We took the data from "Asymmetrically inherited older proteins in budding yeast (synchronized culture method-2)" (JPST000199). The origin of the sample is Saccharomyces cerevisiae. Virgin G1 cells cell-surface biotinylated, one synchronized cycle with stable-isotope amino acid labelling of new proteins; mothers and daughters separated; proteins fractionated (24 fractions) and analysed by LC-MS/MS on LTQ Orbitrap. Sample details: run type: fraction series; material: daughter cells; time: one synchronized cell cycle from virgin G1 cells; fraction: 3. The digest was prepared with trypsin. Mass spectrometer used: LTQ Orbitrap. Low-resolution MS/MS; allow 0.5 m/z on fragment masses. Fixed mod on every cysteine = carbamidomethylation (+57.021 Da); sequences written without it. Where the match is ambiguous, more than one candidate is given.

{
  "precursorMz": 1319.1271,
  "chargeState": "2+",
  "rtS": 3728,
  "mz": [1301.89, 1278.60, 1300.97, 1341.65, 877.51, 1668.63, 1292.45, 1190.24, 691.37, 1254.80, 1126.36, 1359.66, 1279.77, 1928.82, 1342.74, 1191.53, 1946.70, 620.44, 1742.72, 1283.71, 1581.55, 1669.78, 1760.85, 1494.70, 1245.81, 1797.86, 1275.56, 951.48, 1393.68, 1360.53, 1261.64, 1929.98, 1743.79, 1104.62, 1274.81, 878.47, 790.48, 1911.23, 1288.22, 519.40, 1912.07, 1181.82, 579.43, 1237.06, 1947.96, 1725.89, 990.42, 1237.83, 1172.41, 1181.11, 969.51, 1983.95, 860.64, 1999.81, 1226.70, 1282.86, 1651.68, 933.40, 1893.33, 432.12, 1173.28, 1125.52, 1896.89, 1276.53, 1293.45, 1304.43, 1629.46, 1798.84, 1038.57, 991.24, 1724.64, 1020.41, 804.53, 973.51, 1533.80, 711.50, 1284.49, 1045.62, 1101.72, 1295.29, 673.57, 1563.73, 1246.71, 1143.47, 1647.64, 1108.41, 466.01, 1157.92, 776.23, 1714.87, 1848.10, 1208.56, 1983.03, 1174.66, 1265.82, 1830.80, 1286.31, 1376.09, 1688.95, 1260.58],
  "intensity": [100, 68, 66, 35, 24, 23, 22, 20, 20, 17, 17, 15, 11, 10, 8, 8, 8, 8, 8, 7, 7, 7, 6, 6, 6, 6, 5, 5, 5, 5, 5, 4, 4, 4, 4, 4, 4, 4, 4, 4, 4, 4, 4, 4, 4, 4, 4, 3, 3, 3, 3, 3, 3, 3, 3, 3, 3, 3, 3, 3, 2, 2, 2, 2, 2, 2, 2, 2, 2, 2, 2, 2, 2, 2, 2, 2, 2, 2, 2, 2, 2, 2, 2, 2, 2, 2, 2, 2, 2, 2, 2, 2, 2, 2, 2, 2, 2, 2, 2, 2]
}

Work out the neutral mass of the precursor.
Subtract 1.00728 from the m/z and multiply the result by 2: 2636.240 Da.

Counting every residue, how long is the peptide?
26 residues long.

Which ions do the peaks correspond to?
* 432.12 = y4+
* 519.40 = y5+
* 620.44 = y6+
* 691.37 = y7+
* 790.48 = y8+
* 877.51 = y9+
* 990.42 = y10+
* 1104.62 = y11+
* 1191.53 = y12+
* 1278.60 = y13+
* 1393.68 = y14+
* 1494.70 = y15+
* 1668.63 = y17+
* 1797.86 = y18+
* 1896.89 = y19+
* 1983.95 = y20+
* 1190.24 = y24++
* 1254.80 = y25++
* 969.51 = b9+
* 1359.66 = b13+
* 1533.80 = b15+
* 1647.64 = b16+
* 1760.85 = b17+
* 973.51 = y10-NH3+
* 1260.58 = y13-H2O+
* 1261.64 = y13-NH3+
* 1563.73 = y16-H2O+
* 1651.68 = y17-NH3+
* 579.43 = b5-H2O+
* 951.48 = b9-H2O+
* 1038.57 = b10-H2O+
* 1125.52 = b11-H2O+
* 1226.70 = b12-H2O+
* 1341.65 = b13-H2O+
* 1742.72 = b17-H2O+
* 1830.80 = b18-NH3+
* 1928.82 = b19-H2O+
* 1999.81 = b20-H2O+
* 1126.36 = y23++ or b11-NH3+
* 878.47 = y9+ M+1
* 991.24 = y10+ M+1
* 1279.77 = y13+ M+1
* 1342.74 = b13-H2O+ M+1
* 1360.53 = b13+ M+1
* 1669.78 = y17+ M+1
* 1798.84 = y18+ M+1

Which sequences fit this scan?
EEKPIGSVESSTDSSNISVATSGNNK - 99%

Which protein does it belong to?
Protein EAP1 (EAP1, P36041), residues 47 to 72.

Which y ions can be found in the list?
y4, y5, y6, y7, y8, y9, y10, y11, y12, y13, y14, y15, y17, y18, y19, y20, y24 and y25.

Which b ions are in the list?
b9, b13, b15, b16 and b17.

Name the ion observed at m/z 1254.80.
What appears at m/z 1254.80 is y25++, namely the last 25 residues (EKPIGSVESSTDSSNISVATSGNNK), charge 2+.